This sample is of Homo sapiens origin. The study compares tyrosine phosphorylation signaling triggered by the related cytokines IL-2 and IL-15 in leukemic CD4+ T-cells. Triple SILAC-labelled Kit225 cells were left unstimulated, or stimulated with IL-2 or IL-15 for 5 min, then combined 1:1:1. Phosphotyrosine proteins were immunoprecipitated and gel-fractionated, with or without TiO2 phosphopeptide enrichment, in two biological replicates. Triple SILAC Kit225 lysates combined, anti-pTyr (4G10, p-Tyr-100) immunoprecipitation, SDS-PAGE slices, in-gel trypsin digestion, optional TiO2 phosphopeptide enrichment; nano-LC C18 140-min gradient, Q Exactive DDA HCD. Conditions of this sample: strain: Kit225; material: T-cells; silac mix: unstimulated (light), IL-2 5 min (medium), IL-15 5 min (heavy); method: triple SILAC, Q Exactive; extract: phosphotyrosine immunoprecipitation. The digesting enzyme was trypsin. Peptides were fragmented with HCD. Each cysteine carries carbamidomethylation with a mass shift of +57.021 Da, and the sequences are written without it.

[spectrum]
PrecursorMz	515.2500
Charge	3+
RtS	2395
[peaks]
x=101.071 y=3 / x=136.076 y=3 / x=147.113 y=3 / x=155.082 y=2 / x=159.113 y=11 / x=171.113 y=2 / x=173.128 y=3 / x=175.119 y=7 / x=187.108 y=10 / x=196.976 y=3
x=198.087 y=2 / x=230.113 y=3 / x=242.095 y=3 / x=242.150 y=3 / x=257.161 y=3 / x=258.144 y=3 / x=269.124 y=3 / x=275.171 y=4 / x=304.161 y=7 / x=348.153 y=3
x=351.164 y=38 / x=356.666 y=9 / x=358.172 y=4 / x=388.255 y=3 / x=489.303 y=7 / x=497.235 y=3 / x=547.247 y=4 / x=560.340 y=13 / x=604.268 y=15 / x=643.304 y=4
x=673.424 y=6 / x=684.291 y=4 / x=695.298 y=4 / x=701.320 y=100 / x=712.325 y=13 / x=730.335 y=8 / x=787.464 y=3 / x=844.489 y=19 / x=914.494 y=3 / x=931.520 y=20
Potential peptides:
  LGDTQQSIPGNEER: near certain
Modifications: none; Molecular formula: C62H102N20O26; Calculated monoisotopic mass: 1542.7274 Da; Precursor mass error: +0.5 ppm; Share of listed intensity explained: 62%; From protein: E3 ubiquitin-protein ligase TRIM21 (TRIM21, P19474); Location: 311-324; Organism: Homo sapiens; Order taken from the database: L1-G2, D3-Q6, N11-E12
Peak labels: {"175.119": "y1 +R", "304.161": "y2 +E", "547.247": "y4 +NE", "604.268": "y5 +G", "701.320": "y6 +P", "351.164": "y6 2+", "171.113": "b2 +LG", "643.304": "b6", "730.335": "b7 +S", "684.291": "y6-NH3", "497.235": "b5-H2O", "712.325": "b7-H2O", "258.144": "a3", "155.082": "internal-PG", "230.113": "internal-TQ", "269.124": "internal-PGN", "358.172": "internal-TQQ", "101.071": "Q immonium"}